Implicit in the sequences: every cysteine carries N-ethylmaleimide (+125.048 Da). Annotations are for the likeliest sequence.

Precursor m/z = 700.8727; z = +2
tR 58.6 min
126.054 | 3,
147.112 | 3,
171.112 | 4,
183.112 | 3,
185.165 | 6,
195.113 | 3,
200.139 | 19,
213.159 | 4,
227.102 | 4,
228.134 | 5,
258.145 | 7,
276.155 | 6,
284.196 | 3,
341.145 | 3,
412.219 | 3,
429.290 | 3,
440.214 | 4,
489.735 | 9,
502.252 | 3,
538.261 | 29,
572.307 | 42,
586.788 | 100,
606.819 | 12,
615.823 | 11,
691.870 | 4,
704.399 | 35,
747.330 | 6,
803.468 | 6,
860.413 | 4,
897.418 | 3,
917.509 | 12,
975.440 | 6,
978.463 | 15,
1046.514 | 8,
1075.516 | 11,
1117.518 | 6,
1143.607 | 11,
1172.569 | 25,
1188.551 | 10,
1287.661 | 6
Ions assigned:
y1 +K 147.112
y2 +E 276.155
y6 704.399
y7 +V 803.468
y8 +N 917.509
y10 +PE 1143.607
y10²⁺ 572.307
y11²⁺ +S 615.823
y12 +G 1287.661
b2 +IG 171.112
b3 +S 258.145
y11-H2O²⁺ 606.819
precursor-H2O²⁺ 691.870
internal-PEN 341.145
internal-PENV 440.214
Sequence: IGSPENVPAFIEK - secure
Elemental formula: C64H101N15O20
Precursor error: -2.8 ppm
Matched intensity: 37%
Backbone bonds with an ion: 8 of 12
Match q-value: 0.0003
Neutral mass: 1399.731 Da
Order not fixed by the main ion series: P4-E5, P8-I11
Further peaks fit a co-eluting peptide: VLAAADIQADEER [z=2] - b2 213.159, b3 284.196, y6 747.330, y7 860.413, y8 975.440, y10 1117.518, y11 1188.551

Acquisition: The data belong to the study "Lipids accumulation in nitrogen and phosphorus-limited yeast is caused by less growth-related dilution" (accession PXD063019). The study's record names Yarrowia lipolytica and Rhodotorula toruloides. The sample: strain: IFO0880; material: cells; method: label-free data-dependent acquisition, Orbitrap Fusion Lumos. The sample was digested using trypsin. The data were collected using HCD fragmentation.